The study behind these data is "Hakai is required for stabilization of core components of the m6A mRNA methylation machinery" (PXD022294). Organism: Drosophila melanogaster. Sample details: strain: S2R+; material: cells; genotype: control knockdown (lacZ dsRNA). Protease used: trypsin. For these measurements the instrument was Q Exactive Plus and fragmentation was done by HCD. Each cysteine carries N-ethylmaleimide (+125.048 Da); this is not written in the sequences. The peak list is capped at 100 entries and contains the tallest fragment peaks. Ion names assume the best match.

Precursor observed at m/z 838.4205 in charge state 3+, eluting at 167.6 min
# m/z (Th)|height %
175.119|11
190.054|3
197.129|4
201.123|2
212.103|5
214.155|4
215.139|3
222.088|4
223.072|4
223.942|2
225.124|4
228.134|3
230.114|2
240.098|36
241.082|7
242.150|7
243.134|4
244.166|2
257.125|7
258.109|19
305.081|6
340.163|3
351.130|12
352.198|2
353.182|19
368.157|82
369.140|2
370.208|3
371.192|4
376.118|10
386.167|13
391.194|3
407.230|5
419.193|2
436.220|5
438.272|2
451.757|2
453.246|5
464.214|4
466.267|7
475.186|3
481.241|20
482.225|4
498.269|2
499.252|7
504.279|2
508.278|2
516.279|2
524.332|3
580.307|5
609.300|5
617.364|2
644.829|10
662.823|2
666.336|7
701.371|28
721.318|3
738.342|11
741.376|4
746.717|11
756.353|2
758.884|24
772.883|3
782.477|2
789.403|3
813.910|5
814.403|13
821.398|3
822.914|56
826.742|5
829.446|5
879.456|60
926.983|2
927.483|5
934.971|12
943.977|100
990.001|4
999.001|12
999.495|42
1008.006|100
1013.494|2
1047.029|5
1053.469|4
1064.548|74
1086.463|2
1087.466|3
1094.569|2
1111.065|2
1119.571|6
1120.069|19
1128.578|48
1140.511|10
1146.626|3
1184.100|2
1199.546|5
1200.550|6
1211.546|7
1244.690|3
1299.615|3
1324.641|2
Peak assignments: 1008.01 [y16^2] | 943.98 [y15^2] | 368.16 [b3-H2O] | 1064.55 [y17^2] | 879.46 [y14^2] | 822.91 [y13^2] | 1128.58 [y18^2] | 999.50 [y16-NH3^2] | 240.10 [b2-H2O] | 701.37 [y11^2] | 758.88 [y12^2] | 481.24 [b4-H2O] | 353.18 [int. LQE-H2O] | 1120.07 [y18-NH3^2] | 258.11 [b2] | 814.40 [y13-NH3^2] | 386.17 [b3] | 999.00 [y16-H2O^2] | 934.97 [y15-H2O^2] | 175.12 [y1] | 738.34 [b6-H2O] | 644.83 [y10^2] | 242.15 [int. QL] | 257.13 [int. QQ] | 241.08 [b2-NH3] | 499.25 [b4] | 1119.57 [y18-H2O^2] | 580.31 [y9^2] | 813.91 [y13-H2O^2] | 609.30 [b5-H2O] | 371.19 [int. LQE] | 225.12 [int. EI-H2O] | 243.13 [int. EI] | 214.16 [int. QL-CO] | 482.23 [b4-NH3] | 391.19 [y3] | 370.21 [int. QQL] | 215.14 [int. EI-CO] | 756.35 [b6] | 451.76 [y7^2] | 230.11 [a2] | 369.14 [b3-NH3] | 201.12 [int. IS] | 617.36 [y5] | 504.28 [y4] | 1184.10 [y19-NH3^2] | 516.28 [y8^2] | 498.27 [int. QQLQ]
Ranking:
* EQQLQEIQDLEQERELISER	almost certain
Mods: none
Mass error: -0.3 ppm
Bonds covered: 16 of 19
Source protein: Nuclear pore complex protein Nup88 (mbo, Q9GYU8)
Organism: Drosophila melanogaster
Measured neutral mass: 2512.240 Da
Residues whose order the peaks leave open: E1-Q2, R14-E15, S18-E19